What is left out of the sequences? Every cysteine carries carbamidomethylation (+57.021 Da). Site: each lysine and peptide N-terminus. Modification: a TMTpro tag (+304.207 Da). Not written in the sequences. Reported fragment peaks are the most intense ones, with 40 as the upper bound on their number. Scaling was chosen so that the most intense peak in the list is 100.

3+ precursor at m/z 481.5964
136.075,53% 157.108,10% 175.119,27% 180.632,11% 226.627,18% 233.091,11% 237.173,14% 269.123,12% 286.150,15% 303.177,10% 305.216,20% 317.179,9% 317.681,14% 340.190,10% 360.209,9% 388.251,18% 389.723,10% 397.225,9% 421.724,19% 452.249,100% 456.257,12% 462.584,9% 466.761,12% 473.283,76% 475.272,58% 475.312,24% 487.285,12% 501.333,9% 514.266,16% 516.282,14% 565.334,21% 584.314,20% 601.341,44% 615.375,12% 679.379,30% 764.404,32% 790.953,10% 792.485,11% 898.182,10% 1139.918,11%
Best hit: M[+15.9949]LNYQGLQR - 99%
Modified residues: oxidation on M1; Chemical formula: C56[13C]7H104N16[15N]2O18S; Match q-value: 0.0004; Organism: Homo sapiens; Observed mass: 1441.767 Da; Stretches of unproven order: G6-L7
Marked peaks:
- y1+, 175.119
- y2+, 303.177
- y4+, 473.283
- y5+, 601.341
- y6+, 764.404
- b1+, 452.249
- b2+, 565.334
- b3+, 679.379
- y1-H2O+, 157.108
- y2-NH3+, 286.150
- y4-NH3+, 456.257
- y5-NH3+, 584.314
- b2-CH4SO+, 501.333
- b3-CH4SO+, 615.375
- imm. Y, 136.075
- cleaved tag, 305.216

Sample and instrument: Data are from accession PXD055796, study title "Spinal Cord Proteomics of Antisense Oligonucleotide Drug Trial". The biological material was derived from Homo sapiens. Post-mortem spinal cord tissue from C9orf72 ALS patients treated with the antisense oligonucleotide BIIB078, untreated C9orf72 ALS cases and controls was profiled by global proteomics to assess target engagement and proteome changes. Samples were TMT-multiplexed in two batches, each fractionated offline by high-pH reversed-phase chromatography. Sample conditions: run type: fraction series; material: spinal cord tissue; extract: high-pH reversed-phase peptide fraction; fraction: 05. Digestion was done with trypsin. Spectra were acquired by HCD fragmentation; the instrument was Orbitrap Astral.